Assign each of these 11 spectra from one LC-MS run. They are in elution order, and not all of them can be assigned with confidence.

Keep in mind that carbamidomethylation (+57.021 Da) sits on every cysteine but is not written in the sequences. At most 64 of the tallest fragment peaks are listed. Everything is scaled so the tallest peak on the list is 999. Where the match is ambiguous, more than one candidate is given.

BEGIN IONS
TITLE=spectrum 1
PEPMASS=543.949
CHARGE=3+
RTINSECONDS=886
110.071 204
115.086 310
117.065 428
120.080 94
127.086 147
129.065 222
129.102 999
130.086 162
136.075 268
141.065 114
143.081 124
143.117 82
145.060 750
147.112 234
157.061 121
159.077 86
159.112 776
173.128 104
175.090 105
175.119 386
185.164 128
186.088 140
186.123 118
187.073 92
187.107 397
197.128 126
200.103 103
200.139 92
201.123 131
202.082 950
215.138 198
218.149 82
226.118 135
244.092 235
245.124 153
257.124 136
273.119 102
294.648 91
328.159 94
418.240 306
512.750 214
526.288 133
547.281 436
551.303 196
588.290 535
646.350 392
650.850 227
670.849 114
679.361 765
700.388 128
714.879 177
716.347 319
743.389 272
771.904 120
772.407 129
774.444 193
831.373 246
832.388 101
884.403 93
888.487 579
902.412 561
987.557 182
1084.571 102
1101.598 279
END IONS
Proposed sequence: no reliable match

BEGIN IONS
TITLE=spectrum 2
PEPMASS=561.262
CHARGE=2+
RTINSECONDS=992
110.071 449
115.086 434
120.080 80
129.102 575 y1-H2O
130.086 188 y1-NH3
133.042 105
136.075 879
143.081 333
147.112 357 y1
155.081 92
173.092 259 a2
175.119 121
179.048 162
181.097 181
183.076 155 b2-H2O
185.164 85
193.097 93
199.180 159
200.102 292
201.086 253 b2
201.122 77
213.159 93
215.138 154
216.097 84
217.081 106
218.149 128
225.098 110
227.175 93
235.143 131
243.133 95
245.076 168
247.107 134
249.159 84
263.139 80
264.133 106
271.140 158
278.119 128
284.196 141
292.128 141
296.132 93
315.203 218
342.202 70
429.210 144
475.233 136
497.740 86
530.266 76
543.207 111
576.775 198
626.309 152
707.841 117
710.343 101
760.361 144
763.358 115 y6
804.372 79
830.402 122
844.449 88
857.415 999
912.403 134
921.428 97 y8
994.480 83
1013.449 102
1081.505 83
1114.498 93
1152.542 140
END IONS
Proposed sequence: AEASEELMNK
Certainty: 0.40

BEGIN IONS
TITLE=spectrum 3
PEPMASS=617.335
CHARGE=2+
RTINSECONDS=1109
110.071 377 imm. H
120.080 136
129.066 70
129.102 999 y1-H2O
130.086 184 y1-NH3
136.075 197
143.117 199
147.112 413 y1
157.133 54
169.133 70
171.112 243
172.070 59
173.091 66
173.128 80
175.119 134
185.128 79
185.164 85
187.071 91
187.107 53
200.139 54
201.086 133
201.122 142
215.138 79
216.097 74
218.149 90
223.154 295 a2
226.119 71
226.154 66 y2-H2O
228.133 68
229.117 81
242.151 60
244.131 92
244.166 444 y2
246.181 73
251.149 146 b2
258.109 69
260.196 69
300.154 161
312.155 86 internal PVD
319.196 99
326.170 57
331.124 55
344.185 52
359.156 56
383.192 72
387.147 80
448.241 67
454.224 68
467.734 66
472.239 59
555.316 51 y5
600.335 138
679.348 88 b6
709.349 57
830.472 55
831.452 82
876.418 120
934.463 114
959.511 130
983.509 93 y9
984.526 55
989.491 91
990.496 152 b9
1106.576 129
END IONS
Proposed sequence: HISNLNPVDPK
Certainty: 0.65

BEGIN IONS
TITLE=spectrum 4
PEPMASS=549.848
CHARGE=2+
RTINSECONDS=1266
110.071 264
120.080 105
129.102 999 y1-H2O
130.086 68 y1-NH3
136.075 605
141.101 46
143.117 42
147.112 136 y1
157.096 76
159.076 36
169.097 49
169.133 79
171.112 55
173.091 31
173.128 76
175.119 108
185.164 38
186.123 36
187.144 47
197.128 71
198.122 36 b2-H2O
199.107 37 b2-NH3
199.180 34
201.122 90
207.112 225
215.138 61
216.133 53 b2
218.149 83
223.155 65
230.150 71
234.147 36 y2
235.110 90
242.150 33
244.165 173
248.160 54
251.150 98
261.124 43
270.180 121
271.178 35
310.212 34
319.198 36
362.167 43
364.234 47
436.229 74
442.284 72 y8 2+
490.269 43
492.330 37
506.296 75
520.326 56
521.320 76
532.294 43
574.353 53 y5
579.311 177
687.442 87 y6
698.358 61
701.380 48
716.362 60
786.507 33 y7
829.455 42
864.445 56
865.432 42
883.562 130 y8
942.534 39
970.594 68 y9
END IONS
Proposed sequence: KSPVILQVSK
Certainty: 0.90
Molecular formula: C50H91N13O14

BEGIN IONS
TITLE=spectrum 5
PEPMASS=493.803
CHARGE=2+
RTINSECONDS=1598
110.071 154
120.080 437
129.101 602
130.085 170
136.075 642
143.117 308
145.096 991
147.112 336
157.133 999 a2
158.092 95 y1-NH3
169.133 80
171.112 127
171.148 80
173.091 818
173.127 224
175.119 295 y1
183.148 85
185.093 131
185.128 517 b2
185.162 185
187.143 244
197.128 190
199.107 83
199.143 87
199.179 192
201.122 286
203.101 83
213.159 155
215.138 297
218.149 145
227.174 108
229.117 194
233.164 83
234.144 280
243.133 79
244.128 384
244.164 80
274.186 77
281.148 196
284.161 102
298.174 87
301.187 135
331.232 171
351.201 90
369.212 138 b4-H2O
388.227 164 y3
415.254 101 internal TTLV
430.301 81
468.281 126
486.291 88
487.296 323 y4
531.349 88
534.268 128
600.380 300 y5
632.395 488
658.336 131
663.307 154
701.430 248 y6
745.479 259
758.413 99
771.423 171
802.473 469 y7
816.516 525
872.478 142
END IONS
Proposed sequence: ALTTLVVNR
Certainty: 0.99
Molecular formula: C43H79N13O13

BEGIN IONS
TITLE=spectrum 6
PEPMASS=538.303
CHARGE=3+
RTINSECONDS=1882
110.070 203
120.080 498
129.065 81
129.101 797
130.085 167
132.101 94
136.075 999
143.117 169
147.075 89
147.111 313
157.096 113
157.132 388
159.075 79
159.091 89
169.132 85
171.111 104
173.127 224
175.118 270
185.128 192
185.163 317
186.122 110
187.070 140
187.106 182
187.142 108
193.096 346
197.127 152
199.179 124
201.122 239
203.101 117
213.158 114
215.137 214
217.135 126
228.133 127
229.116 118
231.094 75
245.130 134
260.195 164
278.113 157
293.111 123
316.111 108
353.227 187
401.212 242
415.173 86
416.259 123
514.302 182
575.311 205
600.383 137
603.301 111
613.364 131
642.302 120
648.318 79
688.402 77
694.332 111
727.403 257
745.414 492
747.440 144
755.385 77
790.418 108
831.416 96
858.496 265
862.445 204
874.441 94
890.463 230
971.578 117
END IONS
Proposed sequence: unidentified

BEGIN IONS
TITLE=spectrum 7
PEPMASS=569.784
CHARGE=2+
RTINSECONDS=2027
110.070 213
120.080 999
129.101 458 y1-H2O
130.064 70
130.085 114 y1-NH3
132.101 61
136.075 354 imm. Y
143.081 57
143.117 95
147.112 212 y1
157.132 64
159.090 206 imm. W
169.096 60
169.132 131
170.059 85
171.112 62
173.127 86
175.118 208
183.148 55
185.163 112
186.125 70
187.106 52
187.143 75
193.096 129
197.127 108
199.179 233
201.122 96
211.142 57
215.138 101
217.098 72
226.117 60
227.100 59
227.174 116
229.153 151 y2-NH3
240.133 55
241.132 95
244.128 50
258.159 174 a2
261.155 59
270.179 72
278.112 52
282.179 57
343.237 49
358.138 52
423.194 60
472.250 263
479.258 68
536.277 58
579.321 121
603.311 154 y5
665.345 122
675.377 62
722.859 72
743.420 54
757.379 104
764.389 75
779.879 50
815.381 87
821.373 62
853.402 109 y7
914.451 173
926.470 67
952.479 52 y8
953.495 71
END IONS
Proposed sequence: WVSYPEMVK
Certainty: 0.75

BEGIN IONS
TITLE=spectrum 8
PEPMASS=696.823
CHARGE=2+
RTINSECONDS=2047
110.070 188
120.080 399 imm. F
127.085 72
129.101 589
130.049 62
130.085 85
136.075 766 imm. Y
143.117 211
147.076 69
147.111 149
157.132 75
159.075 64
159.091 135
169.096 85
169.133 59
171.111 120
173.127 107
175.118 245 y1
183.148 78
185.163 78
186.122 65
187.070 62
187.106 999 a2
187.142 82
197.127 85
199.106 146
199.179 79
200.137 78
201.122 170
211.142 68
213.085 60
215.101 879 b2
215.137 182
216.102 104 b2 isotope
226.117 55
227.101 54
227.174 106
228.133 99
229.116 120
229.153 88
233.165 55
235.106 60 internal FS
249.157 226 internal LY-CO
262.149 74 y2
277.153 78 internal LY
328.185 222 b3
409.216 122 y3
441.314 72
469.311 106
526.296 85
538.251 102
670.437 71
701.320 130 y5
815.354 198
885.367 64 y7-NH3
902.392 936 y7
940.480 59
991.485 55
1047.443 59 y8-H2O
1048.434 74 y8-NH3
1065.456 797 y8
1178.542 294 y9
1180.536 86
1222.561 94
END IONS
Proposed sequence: DVLYSNYEFSR
Certainty: 0.99
Molecular formula: C63H89N15O21

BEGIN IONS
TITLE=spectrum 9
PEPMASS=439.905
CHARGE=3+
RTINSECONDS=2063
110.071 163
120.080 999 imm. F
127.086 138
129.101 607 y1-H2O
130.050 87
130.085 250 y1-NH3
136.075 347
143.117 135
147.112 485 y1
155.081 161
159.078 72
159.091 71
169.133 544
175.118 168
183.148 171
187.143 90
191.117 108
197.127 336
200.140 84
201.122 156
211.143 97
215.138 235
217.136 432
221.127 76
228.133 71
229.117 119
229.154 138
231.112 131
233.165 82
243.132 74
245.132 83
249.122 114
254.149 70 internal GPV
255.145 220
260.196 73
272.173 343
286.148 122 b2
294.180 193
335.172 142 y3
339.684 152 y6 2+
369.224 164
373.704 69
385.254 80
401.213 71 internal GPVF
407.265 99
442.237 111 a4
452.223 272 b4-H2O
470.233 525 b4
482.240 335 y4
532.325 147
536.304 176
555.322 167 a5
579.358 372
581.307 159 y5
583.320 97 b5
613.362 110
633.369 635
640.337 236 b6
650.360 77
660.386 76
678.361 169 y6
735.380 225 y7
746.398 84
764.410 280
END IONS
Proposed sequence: REPSLGPVFGMK
Certainty: 0.99
Molecular formula: C59H96N16O16S

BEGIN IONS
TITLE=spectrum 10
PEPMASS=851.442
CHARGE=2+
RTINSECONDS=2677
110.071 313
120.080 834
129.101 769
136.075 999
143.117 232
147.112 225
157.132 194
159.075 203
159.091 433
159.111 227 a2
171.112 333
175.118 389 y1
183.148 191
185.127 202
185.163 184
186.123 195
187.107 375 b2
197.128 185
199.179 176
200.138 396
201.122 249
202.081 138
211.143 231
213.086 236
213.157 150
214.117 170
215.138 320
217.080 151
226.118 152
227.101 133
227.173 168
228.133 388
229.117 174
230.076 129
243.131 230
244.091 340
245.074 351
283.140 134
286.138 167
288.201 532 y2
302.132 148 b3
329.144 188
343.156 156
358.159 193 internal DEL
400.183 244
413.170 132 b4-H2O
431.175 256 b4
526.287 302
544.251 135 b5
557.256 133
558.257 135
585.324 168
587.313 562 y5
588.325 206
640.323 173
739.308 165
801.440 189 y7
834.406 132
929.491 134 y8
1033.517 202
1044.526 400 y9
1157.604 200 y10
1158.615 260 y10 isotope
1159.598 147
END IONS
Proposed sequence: SVDELIDQTIPSDIR isolated at M+1
Certainty: 0.99
Molecular formula: C72H121N19O28

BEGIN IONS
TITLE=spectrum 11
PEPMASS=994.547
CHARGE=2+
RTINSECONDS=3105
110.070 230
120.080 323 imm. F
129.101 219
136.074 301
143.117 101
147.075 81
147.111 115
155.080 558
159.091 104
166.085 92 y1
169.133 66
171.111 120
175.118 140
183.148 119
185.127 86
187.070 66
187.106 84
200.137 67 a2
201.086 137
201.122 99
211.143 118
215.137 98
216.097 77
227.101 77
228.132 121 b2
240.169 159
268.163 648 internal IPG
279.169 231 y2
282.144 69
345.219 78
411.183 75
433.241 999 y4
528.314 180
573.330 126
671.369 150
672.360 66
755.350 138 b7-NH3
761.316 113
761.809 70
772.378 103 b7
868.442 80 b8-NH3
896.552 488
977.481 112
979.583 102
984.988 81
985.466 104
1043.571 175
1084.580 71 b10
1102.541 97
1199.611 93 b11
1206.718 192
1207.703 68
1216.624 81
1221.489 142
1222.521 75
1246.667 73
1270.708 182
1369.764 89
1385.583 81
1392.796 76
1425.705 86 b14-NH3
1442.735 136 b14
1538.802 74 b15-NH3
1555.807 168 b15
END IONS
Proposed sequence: INTNTEVLKADGSVIPGLF
Certainty: 0.90
Molecular formula: C89H146N22O29

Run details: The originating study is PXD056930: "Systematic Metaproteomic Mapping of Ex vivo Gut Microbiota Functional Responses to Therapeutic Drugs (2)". The sample: organism: human gut metagenome; material: feces (ex vivo cultured gut microbiota). Proteins were subjected to digestion with trypsin. Fragment spectra were generated by HCD and measured on Orbitrap Exploris 480.